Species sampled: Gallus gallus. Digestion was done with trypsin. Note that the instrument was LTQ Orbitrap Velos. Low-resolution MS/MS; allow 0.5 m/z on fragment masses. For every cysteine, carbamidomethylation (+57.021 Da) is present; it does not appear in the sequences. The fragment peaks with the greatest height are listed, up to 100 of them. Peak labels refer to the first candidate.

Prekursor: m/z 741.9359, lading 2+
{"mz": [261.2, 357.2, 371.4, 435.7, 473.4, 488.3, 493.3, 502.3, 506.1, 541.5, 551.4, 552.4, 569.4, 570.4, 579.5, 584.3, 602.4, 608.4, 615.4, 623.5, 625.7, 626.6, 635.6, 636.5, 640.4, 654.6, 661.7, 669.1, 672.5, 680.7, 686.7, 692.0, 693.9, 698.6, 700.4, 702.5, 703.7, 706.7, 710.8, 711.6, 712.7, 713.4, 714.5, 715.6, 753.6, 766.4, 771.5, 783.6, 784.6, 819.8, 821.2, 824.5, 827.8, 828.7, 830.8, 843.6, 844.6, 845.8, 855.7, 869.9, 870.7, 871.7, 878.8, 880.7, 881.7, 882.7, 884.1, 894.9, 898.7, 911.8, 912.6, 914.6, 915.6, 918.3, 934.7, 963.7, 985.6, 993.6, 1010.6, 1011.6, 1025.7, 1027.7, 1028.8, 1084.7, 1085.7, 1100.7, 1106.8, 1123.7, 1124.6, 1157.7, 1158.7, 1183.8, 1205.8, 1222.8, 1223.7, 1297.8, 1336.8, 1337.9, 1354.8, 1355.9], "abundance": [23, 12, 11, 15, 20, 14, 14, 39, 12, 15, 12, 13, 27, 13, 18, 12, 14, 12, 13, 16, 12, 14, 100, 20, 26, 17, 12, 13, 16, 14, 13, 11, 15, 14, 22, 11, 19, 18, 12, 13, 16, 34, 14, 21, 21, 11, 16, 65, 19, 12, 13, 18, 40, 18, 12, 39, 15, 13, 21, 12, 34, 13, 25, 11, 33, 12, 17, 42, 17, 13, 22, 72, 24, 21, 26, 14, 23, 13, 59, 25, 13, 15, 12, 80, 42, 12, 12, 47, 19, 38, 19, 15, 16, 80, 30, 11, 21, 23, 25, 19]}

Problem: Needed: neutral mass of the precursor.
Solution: 1481.857 Da [(m/z − 1.00728) × 2].

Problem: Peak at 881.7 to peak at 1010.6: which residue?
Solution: Measured gap 128.9 versus residue mass 129.0: a match to glutamate (E).

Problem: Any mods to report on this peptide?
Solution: The answer is no.

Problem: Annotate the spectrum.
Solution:
y2	261.2
y4	473.4
a6	541.5
b6-H2O	551.4
b6-NH3	552.4
b6	569.4
b6 13C	570.4
y5	602.4
b7	640.4
y6-NH3	713.4
y6-NH3 13C	714.5
b8	753.6
y7	843.6
y7 13C	844.6
b9	881.7
b9 13C	882.7
y8	914.6
y8 13C	915.6
b10-NH3	993.6
b10	1010.6
b10 13C	1011.6
y9	1027.7
y9 13C	1028.8
y10	1084.7
y10 13C	1085.7
b11	1123.7
b11 13C	1124.6
y11	1183.8
b12	1222.8
b12 13C	1223.7
y12	1297.8
b13	1336.8
y13	1354.8
y13 13C	1355.9

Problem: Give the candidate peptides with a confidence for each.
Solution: KGNVGLALQELVNK 99%